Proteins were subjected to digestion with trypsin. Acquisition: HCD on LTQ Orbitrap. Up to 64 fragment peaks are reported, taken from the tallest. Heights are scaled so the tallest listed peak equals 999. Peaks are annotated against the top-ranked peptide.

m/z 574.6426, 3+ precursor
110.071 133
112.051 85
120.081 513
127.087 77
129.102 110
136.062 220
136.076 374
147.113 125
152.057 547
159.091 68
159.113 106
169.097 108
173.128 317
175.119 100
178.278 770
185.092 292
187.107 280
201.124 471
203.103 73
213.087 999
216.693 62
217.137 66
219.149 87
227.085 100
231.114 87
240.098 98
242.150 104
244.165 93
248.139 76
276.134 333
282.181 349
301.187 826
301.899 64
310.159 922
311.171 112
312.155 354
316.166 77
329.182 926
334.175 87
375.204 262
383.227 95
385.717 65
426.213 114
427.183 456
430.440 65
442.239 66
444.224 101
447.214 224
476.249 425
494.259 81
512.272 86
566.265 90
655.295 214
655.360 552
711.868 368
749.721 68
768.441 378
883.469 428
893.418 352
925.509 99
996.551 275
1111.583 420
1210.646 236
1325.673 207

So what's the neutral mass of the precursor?
A neutral mass of 1720.906 Da follows from (m/z − 1.00728) × 3.

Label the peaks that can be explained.
- 147.113: y1 +K
- 244.165: y2 +P
- 301.187: y3 +G
- 655.360: y4 +K[+226.0776]
- 768.441: y5 +L
- 883.469: y6 +D
- 442.239: y6++
- 996.551: y7 +L
- 1111.583: y8 +D
- 1210.646: y9 +V
- 1325.673: y10 +D
- 711.868: y11++ +P
- 187.107: b2 +VS
- 512.272: b5 +LPD
- 129.102: y1-H2O
- 169.097: b2-H2O
- 282.181: b3-H2O
- 494.259: b5-H2O
- 159.113: a2
- 312.155: int(PDV)
- 427.183: int(PDVD)
- 655.295: int(PDVDLD)

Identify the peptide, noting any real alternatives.
VSLPDVDLDLK[+226.0776]GPK 90%

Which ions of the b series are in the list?
b2 and b5.

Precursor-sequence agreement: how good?
The mass error is -0.6 ppm, as the calculated m/z is 574.6429.

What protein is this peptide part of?
AHNAK nucleoprotein (Ahnak, E9Q616), residues 1066 to 1079.

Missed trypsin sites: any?
Missed cleavages: none.